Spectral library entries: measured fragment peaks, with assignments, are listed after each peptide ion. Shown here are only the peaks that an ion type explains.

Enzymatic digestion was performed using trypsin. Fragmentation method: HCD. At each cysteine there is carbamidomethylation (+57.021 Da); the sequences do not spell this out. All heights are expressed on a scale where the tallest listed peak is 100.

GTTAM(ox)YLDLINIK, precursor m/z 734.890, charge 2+
mass=147.112;height=63 "y1"
mass=159.076;height=19 "b2"
mass=242.113;height=70 "b3-18"
mass=260.197;height=22 "y2"
mass=313.151;height=34 "b4-18"
mass=331.161;height=19 "b4"
mass=357.213;height=31 "y3-17"
mass=374.239;height=93 "y3"
mass=487.324;height=50 "y4"
mass=600.408;height=46 "y5"
mass=715.439;height=71 "y6"
mass=828.522;height=94 "y7"
mass=991.581;height=100 "y8"
mass=1138.619;height=43 "y9"
mass=1145.651;height=19 "y10-64"
mass=1209.661;height=20 "y10"
Posterior probability: 0.99

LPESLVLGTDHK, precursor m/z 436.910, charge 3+
mass=147.113;height=15 "y1"
mass=173.128;height=75 "int. SL-28"
mass=183.149;height=6 "a2"
mass=199.107;height=26 "int. PE-28"
mass=201.123;height=20 "int. SL"
mass=211.143;height=6 "b2"
mass=225.097;height=4 "int. DH-28"
mass=227.102;height=42 "int. PE"
mass=253.093;height=13 "int. DH"
mass=266.160;height=26 "y2-18"
mass=279.137;height=4 "y5(2+)"
mass=284.171;height=64 "y2"
mass=296.124;height=22 "int. PES-18"
mass=300.191;height=4 "int. SLV"
mass=312.155;height=7 "int. ESL-18"
mass=314.134;height=44 "int. PES"
mass=326.673;height=3 "y6-18(2+)"
mass=330.167;height=3 "int. ESL"
mass=335.680;height=3 "y6(2+)"
mass=340.185;height=6 "b3"
mass=399.223;height=13 "a4"
mass=409.208;height=38 "b4-18"
mass=411.161;height=19 "int. GTDH"
mass=427.218;height=53 "b4"
mass=500.248;height=11 "y4"
mass=522.296;height=21 "b5-18"
mass=526.287;height=29 "int. PESLV"
mass=539.257;height=35 "y5-18"
mass=557.267;height=100 "y5"
mass=598.320;height=10 "y11(2+)"
mass=611.372;height=12 "a6"
mass=639.368;height=19 "b6"
mass=652.341;height=17 "y6-18"
mass=670.349;height=71 "y6"
mass=769.417;height=17 "y7"
mass=969.530;height=18 "y9"
mass=1098.570;height=4 "y10"
Posterior probability: 0.99

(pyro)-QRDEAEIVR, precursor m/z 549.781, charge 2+
mass=158.092;height=21 "y1-17"
mass=175.119;height=100 "y1"
mass=257.160;height=16 "y2-17"
mass=383.166;height=8 "b3"
mass=387.269;height=25 "y3"
mass=516.314;height=17 "y4"
mass=541.273;height=12 "parent-17(2+)"
mass=587.356;height=25 "y5"
mass=712.288;height=62 "b6"
mass=716.395;height=17 "y6"
mass=825.372;height=39 "b7"
mass=831.416;height=22 "y7"
mass=896.444;height=16 "a8"
mass=924.438;height=19 "b8"
Posterior probability: 0.99